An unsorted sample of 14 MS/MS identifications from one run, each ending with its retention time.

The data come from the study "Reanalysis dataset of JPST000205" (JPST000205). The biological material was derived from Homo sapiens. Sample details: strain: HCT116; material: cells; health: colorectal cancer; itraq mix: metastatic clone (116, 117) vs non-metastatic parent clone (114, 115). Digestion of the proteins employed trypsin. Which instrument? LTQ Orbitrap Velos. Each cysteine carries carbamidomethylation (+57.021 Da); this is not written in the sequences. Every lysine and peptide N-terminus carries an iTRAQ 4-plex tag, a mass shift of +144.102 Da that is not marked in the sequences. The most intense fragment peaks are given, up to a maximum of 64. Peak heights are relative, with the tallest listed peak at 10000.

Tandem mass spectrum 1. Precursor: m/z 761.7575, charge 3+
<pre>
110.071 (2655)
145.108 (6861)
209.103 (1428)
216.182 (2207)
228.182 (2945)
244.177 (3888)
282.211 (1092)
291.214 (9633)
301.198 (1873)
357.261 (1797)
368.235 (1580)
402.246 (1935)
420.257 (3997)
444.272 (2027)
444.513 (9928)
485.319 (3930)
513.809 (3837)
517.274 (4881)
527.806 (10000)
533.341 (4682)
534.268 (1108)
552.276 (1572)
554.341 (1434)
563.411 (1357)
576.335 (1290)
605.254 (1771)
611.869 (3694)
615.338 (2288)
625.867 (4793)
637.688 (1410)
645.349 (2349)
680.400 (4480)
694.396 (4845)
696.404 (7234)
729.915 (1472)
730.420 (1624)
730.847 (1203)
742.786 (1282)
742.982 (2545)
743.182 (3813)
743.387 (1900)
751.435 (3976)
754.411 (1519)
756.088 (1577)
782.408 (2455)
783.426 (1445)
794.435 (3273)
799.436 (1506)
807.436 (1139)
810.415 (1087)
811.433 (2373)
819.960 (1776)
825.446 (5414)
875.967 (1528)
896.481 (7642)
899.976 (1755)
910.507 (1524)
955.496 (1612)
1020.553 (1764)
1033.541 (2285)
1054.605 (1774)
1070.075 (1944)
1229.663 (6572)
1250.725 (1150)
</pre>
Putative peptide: VLQCHKPVHAEYLEK (99%)
Matched peaks: 291.21 is y1 | 420.26 is y2 | 533.34 is y3 | 696.40 is y4 | 825.45 is y5 | 896.48 is y6 | 1033.54 is y7 | 517.27 is y7 2+ | 1229.66 is y9 | 615.34 is y9 2+ | 751.44 is y10 2+ | 819.96 is y11 2+ | 899.98 is y12 2+ | 1020.55 is y14 2+ | 244.18 is b1 | 357.26 is b2 | 485.32 is b3 | 645.35 is b4 | 782.41 is b5 | 1054.61 is b6 | 527.81 is b6 2+ | 576.34 is b7 2+ | 1250.73 is b8 | 625.87 is b8 2+ | 694.40 is b9 2+ | 729.92 is b10 2+ | 794.44 is b11 2+ | 875.97 is b12 2+ | 402.25 is y2-H2O | 807.44 is y5-H2O | 955.50 is y13-NH3 2+ | 216.18 is a1 | 754.41 is a5 | 756.09 is precursor-NH3 3+ | 209.10 is internal HA | 534.27 is internal PVHAE | 110.07 is Imm-H | 145.11 is intact tag | 730.42 is b10 2+ isotope
tR = 36.4 min

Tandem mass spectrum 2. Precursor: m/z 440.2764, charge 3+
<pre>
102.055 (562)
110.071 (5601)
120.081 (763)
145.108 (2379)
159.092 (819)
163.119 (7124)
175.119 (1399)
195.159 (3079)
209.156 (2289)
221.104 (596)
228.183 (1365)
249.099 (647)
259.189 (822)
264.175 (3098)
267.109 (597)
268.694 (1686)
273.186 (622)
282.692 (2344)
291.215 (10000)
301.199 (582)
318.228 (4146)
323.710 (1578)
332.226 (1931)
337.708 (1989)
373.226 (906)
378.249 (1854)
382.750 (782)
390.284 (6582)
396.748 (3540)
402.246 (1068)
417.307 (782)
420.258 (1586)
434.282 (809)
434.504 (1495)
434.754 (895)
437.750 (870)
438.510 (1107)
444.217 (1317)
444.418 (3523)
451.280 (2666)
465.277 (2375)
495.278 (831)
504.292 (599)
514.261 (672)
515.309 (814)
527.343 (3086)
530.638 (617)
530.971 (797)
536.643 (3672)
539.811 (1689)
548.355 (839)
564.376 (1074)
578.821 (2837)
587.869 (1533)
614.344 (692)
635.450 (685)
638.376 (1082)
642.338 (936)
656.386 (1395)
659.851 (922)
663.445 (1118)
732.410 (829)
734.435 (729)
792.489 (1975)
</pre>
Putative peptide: KFVEHVK (99%)
Matched peaks: 291.22 is y1 | 390.28 is y2 | 527.34 is y3 | 264.18 is y3 2+ | 656.39 is y4 | 417.31 is b1 | 209.16 is b1 2+ | 564.38 is b2 | 282.69 is b2 2+ | 663.45 is b3 | 332.23 is b3 2+ | 792.49 is b4 | 396.75 is b4 2+ | 465.28 is b5 2+ | 638.38 is y4-H2O | 323.71 is b3-NH3 2+ | 635.45 is a3 | 249.10 is internal EH-H2O | 267.11 is internal EH | 102.06 is Imm-E | 110.07 is Imm-H | 120.08 is Imm-F | 145.11 is intact tag
tR = 16.8 min

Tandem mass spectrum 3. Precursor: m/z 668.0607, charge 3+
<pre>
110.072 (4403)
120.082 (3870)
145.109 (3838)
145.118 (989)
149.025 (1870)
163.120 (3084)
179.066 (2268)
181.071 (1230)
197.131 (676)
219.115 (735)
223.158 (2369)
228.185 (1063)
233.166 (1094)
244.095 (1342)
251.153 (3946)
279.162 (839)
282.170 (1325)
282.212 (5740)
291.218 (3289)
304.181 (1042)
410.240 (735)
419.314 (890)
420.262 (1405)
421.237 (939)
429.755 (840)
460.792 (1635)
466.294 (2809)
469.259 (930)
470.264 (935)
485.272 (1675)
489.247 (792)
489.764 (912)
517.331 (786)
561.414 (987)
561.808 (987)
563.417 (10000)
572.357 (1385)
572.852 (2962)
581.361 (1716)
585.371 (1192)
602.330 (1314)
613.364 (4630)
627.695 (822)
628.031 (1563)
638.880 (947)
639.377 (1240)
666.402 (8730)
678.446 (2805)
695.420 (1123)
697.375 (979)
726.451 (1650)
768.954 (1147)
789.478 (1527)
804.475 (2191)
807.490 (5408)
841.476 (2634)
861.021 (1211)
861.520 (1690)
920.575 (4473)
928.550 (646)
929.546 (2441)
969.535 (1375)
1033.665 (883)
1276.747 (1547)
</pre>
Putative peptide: HLAFIDQLIEDKK (99%)
Matched peaks: 291.22 is y1 | 563.42 is y2 | 282.21 is y2 2+ | 678.45 is y3 | 807.49 is y4 | 920.58 is y5 | 460.79 is y5 2+ | 1033.67 is y6 | 517.33 is y6 2+ | 581.36 is y7 2+ | 1276.75 is y8 | 638.88 is y8 2+ | 695.42 is y9 2+ | 768.95 is y10 2+ | 804.48 is y11 2+ | 861.02 is y12 2+ | 282.17 is b1 | 466.29 is b3 | 613.36 is b4 | 726.45 is b5 | 841.48 is b6 | 969.54 is b7 | 485.27 is b7 2+ | 789.48 is y4-H2O | 572.36 is y7-H2O 2+ | 572.85 is y7-NH3 2+ | 585.37 is a4 | 219.12 is internal AF | 244.10 is internal DQ | 470.26 is internal IDQL | 110.07 is Imm-H | 120.08 is Imm-F | 145.11 is intact tag | 639.38 is y8 2+ isotope | 861.52 is y12 2+ isotope
tR = 87.3 min

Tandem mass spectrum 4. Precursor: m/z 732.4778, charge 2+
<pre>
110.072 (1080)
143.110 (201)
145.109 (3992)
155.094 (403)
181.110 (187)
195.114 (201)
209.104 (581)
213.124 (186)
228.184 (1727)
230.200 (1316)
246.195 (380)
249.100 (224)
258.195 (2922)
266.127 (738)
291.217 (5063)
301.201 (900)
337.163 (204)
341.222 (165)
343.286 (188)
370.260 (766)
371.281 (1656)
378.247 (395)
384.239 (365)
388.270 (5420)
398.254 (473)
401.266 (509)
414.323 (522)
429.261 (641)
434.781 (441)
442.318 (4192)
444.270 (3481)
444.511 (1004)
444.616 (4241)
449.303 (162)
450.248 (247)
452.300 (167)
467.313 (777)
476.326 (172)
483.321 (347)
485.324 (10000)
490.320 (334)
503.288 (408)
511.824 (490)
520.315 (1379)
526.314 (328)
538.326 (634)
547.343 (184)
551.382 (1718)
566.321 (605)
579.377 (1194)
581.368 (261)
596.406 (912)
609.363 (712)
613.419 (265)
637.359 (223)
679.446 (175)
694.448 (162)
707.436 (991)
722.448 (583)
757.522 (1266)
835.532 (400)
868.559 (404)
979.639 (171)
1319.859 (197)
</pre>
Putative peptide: LLAHQKPPK (99%)
Matched peaks: 291.22 is y1 | 388.27 is y2 | 485.32 is y3 | 757.52 is y4 | 511.82 is y6 2+ | 547.34 is y7 2+ | 258.20 is b1 | 371.28 is b2 | 442.32 is b3 | 579.38 is b4 | 707.44 is b5 | 979.64 is b6 | 490.32 is b6 2+ | 370.26 is y2-H2O | 467.31 is y3-H2O | 868.56 is y5-NH3 | 434.78 is y5-NH3 2+ | 230.20 is a1 | 343.29 is a2 | 414.32 is a3 | 551.38 is a4 | 679.45 is a5 | 181.11 is internal AH-CO | 195.11 is internal PP | 209.10 is internal AH | 266.13 is internal HQ | 337.16 is internal AHQ | 401.27 is internal QK | 450.25 is internal LAHQ | 538.33 is internal HQK | 609.36 is internal AHQK | 110.07 is Imm-H | 145.11 is intact tag
tR = 17.7 min

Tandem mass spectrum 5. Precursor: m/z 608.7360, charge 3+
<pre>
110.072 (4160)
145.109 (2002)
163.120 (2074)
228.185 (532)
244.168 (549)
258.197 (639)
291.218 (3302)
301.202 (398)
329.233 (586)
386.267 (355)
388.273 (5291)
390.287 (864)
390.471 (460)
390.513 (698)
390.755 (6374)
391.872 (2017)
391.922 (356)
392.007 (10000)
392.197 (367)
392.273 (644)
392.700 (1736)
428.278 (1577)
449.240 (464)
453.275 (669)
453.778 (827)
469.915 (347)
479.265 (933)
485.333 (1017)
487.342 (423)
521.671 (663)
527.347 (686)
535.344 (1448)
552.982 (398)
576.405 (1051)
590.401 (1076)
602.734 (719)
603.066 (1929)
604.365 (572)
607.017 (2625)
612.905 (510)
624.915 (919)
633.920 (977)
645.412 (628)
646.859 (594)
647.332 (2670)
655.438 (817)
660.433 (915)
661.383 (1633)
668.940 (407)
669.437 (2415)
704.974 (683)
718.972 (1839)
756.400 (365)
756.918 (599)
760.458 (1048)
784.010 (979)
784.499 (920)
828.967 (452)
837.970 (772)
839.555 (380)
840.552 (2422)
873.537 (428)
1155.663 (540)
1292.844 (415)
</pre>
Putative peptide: LVSRPKPLSAVPK (90%)
Matched peaks: 291.22 is y1 | 388.27 is y2 | 487.34 is y3 | 645.41 is y5 | 428.28 is y7 2+ | 612.91 is y9 2+ | 784.01 is y12 2+ | 258.20 is b1 | 485.33 is b6 2+ | 590.40 is b8 2+ | 633.92 is b9 2+ | 669.44 is b10 2+ | 718.97 is b11 2+ | 624.92 is b9-H2O 2+ | 660.43 is b10-H2O 2+ | 602.73 is precursor-H2O 3+ | 603.07 is precursor-NH3 3+ | 145.11 is intact tag | 784.50 is y12 2+ isotope
tR = 40.5 min

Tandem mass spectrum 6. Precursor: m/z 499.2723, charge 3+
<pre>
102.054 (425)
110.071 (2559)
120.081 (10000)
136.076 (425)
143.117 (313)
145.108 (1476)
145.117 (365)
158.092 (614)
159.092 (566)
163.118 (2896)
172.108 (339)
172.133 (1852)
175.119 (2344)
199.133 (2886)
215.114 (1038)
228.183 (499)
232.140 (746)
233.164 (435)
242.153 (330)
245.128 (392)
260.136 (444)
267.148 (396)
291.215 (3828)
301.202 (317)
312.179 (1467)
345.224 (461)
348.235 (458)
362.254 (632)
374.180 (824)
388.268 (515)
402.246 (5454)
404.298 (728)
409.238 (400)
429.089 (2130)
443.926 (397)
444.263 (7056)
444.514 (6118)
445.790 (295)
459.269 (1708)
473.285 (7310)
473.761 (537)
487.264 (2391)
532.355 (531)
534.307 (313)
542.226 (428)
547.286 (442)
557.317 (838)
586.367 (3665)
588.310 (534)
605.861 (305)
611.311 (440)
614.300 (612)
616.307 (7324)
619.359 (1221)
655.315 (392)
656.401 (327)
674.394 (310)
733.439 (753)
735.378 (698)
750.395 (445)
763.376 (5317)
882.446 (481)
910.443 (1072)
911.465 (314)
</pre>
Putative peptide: DNLEFFLAGIGR (99%)
Matched peaks: 175.12 is y1 | 232.14 is y2 | 345.22 is y3 | 402.25 is y4 | 473.29 is y5 | 586.37 is y6 | 733.44 is y7 | 260.14 is b1 | 374.18 is b2 | 487.26 is b3 | 616.31 is b4 | 763.38 is b5 | 910.44 is b6 | 158.09 is y1-NH3 | 215.11 is y2-NH3 | 459.27 is a3 | 588.31 is a4 | 735.38 is a5 | 882.45 is a6 | 242.15 is internal LAG | 102.05 is Imm-E | 120.08 is Imm-F | 145.11 is intact tag
tR = 115.0 min

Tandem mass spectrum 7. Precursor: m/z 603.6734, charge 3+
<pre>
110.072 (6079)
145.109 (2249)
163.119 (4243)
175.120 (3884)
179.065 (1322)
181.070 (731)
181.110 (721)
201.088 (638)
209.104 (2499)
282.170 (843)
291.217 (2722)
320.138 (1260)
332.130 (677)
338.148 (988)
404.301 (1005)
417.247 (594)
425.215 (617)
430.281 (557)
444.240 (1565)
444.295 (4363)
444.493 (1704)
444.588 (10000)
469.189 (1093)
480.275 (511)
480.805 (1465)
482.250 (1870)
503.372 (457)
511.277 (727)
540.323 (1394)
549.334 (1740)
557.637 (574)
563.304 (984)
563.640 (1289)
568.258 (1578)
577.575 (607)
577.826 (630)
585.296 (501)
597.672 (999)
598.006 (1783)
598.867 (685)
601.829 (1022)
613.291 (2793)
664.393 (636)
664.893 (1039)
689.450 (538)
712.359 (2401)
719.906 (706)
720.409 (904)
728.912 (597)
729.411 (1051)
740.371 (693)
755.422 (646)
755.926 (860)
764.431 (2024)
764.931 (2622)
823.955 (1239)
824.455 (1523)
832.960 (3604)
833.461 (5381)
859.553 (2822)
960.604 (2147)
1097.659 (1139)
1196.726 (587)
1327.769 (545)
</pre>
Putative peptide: HAEMVHTGLKLER (99%)
Matched peaks: 175.12 is y1 | 417.25 is y3 | 689.45 is y4 | 859.55 is y6 | 430.28 is y6 2+ | 960.60 is y7 | 480.81 is y7 2+ | 1097.66 is y8 | 549.33 is y8 2+ | 1196.73 is y9 | 598.87 is y9 2+ | 1327.77 is y10 | 664.39 is y10 2+ | 728.91 is y11 2+ | 764.43 is y12 2+ | 282.17 is b1 | 482.25 is b3 | 613.29 is b4 | 712.36 is b5 | 425.22 is b6 2+ | 540.32 is y8-H2O 2+ | 719.91 is y11-H2O 2+ | 755.42 is y12-H2O 2+ | 755.93 is y12-NH3 2+ | 585.30 is a4 | 597.67 is precursor-H2O 3+ | 598.01 is precursor-NH3 3+ | 332.13 is internal AEM | 110.07 is Imm-H | 145.11 is intact tag | 720.41 is y11-H2O 2+ isotope | 729.41 is y11 2+ isotope | 764.93 is y12 2+ isotope
tR = 30.2 min

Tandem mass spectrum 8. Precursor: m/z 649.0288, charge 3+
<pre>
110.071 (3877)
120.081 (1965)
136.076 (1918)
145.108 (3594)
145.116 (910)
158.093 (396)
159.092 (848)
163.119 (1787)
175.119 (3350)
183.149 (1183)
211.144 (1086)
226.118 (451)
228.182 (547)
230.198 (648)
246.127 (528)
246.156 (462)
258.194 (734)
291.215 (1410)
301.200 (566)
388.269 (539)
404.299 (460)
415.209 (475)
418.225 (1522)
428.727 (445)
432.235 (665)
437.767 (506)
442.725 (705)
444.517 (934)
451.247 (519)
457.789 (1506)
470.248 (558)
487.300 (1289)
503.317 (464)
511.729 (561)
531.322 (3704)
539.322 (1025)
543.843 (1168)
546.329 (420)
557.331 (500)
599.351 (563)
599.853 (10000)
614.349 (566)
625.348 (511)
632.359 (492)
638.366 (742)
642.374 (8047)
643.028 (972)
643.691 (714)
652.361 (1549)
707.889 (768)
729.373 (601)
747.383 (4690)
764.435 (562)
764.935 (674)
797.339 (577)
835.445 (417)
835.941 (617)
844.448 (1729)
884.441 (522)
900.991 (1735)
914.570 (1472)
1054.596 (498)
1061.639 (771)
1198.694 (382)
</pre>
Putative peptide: ICLTDHFKPLWAR (99%)
Matched peaks: 175.12 is y1 | 246.16 is y2 | 432.24 is y3 | 642.37 is y5 | 914.57 is y6 | 457.79 is y6 2+ | 1061.64 is y7 | 1198.69 is y8 | 599.85 is y8 2+ | 707.89 is y10 2+ | 764.44 is y11 2+ | 844.45 is y12 2+ | 258.19 is b1 | 418.23 is b2 | 632.36 is b4 | 747.38 is b5 | 884.44 is b6 | 442.73 is b6 2+ | 652.36 is b8 2+ | 158.09 is y1-NH3 | 415.21 is y3-NH3 | 625.35 is y5-NH3 | 835.45 is y12-H2O 2+ | 835.94 is y12-NH3 2+ | 614.35 is b4-H2O | 729.37 is b5-H2O | 230.20 is a1 | 503.32 is a3 | 643.03 is precursor-H2O 3+ | 183.15 is internal PL-CO | 211.14 is internal PL | 557.33 is internal HFK | 110.07 is Imm-H | 120.08 is Imm-F | 159.09 is Imm-W | 145.11 is intact tag | 764.94 is y11 2+ isotope
tR = 82.8 min

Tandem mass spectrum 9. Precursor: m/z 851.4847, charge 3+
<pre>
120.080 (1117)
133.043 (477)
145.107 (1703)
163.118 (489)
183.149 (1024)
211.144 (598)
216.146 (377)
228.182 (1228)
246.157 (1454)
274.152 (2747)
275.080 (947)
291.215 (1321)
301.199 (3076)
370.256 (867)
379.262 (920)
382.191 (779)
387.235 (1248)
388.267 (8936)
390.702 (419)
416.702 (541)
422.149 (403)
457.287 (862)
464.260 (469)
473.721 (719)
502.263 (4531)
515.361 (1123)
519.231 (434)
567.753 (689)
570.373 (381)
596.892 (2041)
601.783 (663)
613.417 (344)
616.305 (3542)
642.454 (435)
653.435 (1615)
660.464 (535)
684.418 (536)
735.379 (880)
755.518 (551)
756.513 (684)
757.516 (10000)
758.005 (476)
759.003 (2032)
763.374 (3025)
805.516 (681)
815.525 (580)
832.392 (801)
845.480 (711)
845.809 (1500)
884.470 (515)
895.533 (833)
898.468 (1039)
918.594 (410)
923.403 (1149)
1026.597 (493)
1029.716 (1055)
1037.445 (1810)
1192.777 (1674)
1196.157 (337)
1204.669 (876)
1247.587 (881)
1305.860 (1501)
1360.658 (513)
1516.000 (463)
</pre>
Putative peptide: ELDNFCNPIIYKPKPK (99%)
Matched peaks: 291.22 is y1 | 388.27 is y2 | 660.46 is y3 | 757.52 is y4 | 379.26 is y4 2+ | 1029.72 is y5 | 515.36 is y5 2+ | 1192.78 is y6 | 596.89 is y6 2+ | 1305.86 is y7 | 653.44 is y7 2+ | 1516.00 is y9 | 815.53 is y10 2+ | 895.53 is y11 2+ | 274.15 is b1 | 387.24 is b2 | 502.26 is b3 | 616.31 is b4 | 763.37 is b5 | 923.40 is b6 | 1037.45 is b7 | 1247.59 is b9 | 1360.66 is b10 | 898.47 is b12 2+ | 370.26 is y2-H2O | 642.45 is y3-H2O | 246.16 is a1 | 735.38 is a5 | 845.48 is precursor-H2O 3+ | 845.81 is precursor-NH3 3+ | 183.15 is internal PI-CO | 211.14 is internal PI | 275.08 is internal CN | 422.15 is internal NFC | 805.52 is internal YKPK | 120.08 is Imm-F | 133.04 is Imm-C(cam) | 145.11 is intact tag
tR = 64.2 min

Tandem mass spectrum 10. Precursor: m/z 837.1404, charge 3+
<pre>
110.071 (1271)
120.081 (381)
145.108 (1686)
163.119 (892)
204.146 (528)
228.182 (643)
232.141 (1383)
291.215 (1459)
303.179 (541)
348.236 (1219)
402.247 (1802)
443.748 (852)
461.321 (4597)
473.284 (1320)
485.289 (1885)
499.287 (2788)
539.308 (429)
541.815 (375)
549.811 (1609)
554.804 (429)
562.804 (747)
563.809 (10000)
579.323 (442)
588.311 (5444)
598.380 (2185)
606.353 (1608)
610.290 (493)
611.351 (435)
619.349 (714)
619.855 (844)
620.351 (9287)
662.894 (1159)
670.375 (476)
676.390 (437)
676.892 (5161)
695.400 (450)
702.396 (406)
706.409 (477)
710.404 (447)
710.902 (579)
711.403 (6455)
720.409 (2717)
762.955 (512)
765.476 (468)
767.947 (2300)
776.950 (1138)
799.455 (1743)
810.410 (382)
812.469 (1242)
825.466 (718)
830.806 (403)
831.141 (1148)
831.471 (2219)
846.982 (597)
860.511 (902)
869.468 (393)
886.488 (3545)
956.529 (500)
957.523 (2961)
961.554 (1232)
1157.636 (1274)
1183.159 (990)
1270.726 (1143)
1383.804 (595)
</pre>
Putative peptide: SAVADKHELLSLASSNHLGK (99%)
Matched peaks: 291.22 is y1 | 348.24 is y2 | 461.32 is y3 | 598.38 is y4 | 799.46 is y6 | 886.49 is y7 | 443.75 is y7 2+ | 957.52 is y8 | 1157.64 is y10 | 579.32 is y10 2+ | 1270.73 is y11 | 1383.80 is y12 | 825.47 is y14 2+ | 961.55 is y15 2+ | 232.14 is b1 | 303.18 is b2 | 402.25 is b3 | 473.28 is b4 | 588.31 is b5 | 860.51 is b6 | 499.29 is b7 2+ | 563.81 is b8 2+ | 620.35 is b9 2+ | 676.89 is b10 2+ | 720.41 is b11 2+ | 776.95 is b12 2+ | 812.47 is b13 2+ | 956.53 is b16 2+ | 695.40 is y5-NH3 | 869.47 is y7-NH3 | 554.80 is b8-H2O 2+ | 611.35 is b9-H2O 2+ | 711.40 is b11-H2O 2+ | 767.95 is b12-H2O 2+ | 846.98 is b14-H2O 2+ | 204.15 is a1 | 831.14 is precursor-H2O 3+ | 831.47 is precursor-NH3 3+ | 539.31 is internal KHE | 110.07 is Imm-H | 145.11 is intact tag
tR = 68.9 min

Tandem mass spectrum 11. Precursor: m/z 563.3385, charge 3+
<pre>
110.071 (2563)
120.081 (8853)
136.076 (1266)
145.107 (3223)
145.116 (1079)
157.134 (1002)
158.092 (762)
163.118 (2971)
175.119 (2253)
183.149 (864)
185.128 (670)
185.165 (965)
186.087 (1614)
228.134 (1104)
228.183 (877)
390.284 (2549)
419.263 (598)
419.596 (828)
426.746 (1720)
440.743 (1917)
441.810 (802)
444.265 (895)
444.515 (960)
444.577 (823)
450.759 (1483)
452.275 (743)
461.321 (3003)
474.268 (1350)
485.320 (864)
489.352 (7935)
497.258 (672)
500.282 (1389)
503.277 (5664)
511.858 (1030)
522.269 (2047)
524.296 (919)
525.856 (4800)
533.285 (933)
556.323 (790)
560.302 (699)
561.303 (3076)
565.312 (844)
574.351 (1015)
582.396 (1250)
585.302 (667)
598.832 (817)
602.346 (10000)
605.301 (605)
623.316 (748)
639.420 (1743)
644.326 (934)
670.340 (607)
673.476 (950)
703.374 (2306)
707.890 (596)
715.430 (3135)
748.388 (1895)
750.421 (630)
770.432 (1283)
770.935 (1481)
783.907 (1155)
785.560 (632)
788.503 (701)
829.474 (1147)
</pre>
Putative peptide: VMQVLNADAIVVK (99%)
Matched peaks: 390.28 is y2 | 489.35 is y3 | 673.48 is y5 | 788.50 is y6 | 503.28 is b3 | 602.35 is b4 | 715.43 is b5 | 829.47 is b6 | 574.35 is a4 | 145.11 is intact tag
tR = 87.0 min

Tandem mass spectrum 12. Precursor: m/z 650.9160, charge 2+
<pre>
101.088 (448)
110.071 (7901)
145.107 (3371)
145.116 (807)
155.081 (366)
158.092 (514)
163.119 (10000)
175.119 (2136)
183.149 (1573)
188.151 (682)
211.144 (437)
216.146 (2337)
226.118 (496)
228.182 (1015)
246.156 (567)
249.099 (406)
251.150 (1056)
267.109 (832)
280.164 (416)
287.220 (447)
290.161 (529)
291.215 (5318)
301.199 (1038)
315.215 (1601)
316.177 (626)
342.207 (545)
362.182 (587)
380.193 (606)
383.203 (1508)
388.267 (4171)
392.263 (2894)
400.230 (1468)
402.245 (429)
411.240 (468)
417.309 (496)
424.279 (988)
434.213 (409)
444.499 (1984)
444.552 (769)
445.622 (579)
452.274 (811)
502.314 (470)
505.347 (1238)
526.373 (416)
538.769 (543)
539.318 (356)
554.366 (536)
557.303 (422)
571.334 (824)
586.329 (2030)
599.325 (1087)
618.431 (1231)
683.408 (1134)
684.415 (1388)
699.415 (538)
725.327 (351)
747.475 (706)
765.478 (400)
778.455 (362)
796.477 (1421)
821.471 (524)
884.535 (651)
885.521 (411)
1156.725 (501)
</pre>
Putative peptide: KHELLTK (99%)
Matched peaks: 291.22 is y1 | 392.26 is y2 | 505.35 is y3 | 618.43 is y4 | 747.48 is y5 | 884.54 is y6 | 417.31 is b1 | 554.37 is b2 | 683.41 is b3 | 526.37 is a2 | 362.18 is internal HEL-H2O | 380.19 is internal HEL | 110.07 is Imm-H | 145.11 is intact tag
tR = 13.8 min

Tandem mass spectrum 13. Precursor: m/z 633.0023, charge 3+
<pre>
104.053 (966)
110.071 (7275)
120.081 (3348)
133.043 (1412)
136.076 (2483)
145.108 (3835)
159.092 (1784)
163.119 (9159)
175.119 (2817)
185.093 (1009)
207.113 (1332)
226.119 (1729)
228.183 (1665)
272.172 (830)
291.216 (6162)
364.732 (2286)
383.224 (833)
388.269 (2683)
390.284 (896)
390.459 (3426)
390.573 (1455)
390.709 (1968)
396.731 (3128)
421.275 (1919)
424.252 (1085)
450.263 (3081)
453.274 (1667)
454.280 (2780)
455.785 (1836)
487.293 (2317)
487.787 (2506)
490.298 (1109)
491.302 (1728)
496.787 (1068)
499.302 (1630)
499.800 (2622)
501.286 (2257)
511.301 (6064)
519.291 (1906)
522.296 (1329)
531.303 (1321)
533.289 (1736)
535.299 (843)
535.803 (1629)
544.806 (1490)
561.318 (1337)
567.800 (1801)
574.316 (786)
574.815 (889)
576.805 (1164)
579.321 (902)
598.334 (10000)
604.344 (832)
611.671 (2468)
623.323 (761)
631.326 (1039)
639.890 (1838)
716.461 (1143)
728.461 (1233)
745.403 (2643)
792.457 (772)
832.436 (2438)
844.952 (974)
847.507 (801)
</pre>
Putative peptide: M[Oxidation]KVELCSFSGYK (99%)
Matched peaks: 291.22 is y1 | 454.28 is y2 | 511.30 is y3 | 598.33 is y4 | 745.40 is y5 | 832.44 is y6 | 792.46 is b4 | 396.73 is b4 2+ | 453.27 is b5 2+ | 533.29 is b6 2+ | 576.81 is b7 2+ | 728.46 is b4-CH4SO | 567.80 is b7-H2O 2+ | 611.67 is precursor-CH4SO 3+ | 104.05 is Imm-M | 120.08 is Imm-F | 133.04 is Imm-C(cam) | 136.08 is Imm-Y | 145.11 is intact tag
tR = 53.9 min

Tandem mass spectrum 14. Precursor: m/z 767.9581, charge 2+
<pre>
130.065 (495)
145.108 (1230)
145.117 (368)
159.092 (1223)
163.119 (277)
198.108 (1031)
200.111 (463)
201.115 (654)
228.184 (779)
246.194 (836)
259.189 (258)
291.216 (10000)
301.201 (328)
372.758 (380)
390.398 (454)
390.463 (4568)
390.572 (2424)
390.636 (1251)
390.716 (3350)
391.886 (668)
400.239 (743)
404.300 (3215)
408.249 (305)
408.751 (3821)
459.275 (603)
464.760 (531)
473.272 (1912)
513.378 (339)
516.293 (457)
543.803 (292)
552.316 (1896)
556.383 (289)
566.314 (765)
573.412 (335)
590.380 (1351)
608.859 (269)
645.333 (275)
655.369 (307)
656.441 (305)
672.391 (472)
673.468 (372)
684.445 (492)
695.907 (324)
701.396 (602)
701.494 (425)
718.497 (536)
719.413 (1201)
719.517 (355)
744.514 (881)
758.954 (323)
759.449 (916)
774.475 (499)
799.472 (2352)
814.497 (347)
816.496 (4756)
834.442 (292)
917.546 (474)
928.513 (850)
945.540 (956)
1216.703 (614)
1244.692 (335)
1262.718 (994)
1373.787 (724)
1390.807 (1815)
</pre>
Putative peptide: RKQDEWIK (99%)
Matched peaks: 291.22 is y1 | 404.30 is y2 | 590.38 is y3 | 834.44 is y5 | 573.41 is b2 | 816.50 is b4 | 408.75 is b4 2+ | 945.54 is b5 | 473.27 is b5 2+ | 566.31 is b6 2+ | 1244.69 is b7 | 1216.70 is y7-H2O | 556.38 is b2-NH3 | 684.45 is b3-NH3 | 799.47 is b4-NH3 | 400.24 is b4-NH3 2+ | 928.51 is b5-NH3 | 464.76 is b5-NH3 2+ | 673.47 is a3 | 917.55 is a5 | 758.95 is precursor-H2O 2+ | 759.45 is precursor-NH3 2+ | 516.29 is internal KQD | 645.33 is internal KQDE | 159.09 is Imm-W | 145.11 is intact tag
tR = 20.9 min